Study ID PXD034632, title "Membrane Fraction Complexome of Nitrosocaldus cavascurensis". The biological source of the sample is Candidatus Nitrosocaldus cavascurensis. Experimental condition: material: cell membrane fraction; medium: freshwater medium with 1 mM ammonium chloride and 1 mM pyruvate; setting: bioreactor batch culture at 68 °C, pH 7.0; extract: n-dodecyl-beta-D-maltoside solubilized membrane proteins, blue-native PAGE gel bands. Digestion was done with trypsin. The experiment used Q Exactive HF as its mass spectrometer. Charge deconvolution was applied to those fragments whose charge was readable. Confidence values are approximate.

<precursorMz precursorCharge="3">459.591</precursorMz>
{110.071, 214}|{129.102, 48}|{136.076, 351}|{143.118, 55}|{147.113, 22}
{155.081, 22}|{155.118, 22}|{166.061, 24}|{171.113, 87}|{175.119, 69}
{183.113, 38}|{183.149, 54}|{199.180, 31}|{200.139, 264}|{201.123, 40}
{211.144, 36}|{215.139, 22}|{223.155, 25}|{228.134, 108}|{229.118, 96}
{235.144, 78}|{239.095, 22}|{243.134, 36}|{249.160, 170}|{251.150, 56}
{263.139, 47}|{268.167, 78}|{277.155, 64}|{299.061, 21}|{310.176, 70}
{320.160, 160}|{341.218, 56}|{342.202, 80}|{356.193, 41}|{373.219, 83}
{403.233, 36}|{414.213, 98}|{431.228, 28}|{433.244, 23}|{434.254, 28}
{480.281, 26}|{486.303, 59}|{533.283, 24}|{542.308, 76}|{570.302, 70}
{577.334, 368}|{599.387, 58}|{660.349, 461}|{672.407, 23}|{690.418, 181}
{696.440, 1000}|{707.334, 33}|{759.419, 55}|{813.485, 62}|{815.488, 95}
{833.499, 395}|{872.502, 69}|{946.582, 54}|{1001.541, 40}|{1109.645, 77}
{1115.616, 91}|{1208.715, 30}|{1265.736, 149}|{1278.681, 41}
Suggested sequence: LYVELVPEMKR
Confidence in the match: high, 99%
Intensity explained: 22%
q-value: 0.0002
Source protein: Putative S-layer domain protein (NCAV_1577, A0A2K5ASX3)
Matched peaks:
{110.071, 214} <none>|{129.102, 48} <none>|{136.076, 351} <imm. Y>|{143.118, 55} <none>|{147.113, 22} <none>
{155.081, 22} <none>|{155.118, 22} <none>|{166.061, 24} <none>|{171.113, 87} <none>|{175.119, 69} <y1>
{183.113, 38} <none>|{183.149, 54} <none>|{199.180, 31} <none>|{200.139, 264} <none>|{201.123, 40} <none>
{211.144, 36} <none>|{215.139, 22} <none>|{223.155, 25} <none>|{228.134, 108} <none>|{229.118, 96} <none>
{235.144, 78} <none>|{239.095, 22} <none>|{243.134, 36} <none>|{249.160, 170} <a2>|{251.150, 56} <none>
{263.139, 47} <none>|{268.167, 78} <none>|{277.155, 64} <b2>|{299.061, 21} <none>|{310.176, 70} <none>
{320.160, 160} <none>|{341.218, 56} <none>|{342.202, 80} <int. VEL>|{356.193, 41} <none>|{373.219, 83} <none>
{403.233, 36} <none>|{414.213, 98} <none>|{431.228, 28} <none>|{433.244, 23} <none>|{434.254, 28} <y3>
{480.281, 26} <none>|{486.303, 59} <none>|{533.283, 24} <none>|{542.308, 76} <none>|{570.302, 70} <none>
{577.334, 368} <none>|{599.387, 58} <none>|{660.349, 461} <y5>|{672.407, 23} <none>|{690.418, 181} <none>
{696.440, 1000} <none>|{707.334, 33} <none>|{759.419, 55} <y6>|{813.485, 62} <none>|{815.488, 95} <none>
{833.499, 395} <none>|{872.502, 69} <y7>|{946.582, 54} <none>|{1001.541, 40} <y8>|{1109.645, 77} <none>
{1115.616, 91} <none>|{1208.715, 30} <none>|{1265.736, 149} <none>|{1278.681, 41} <none>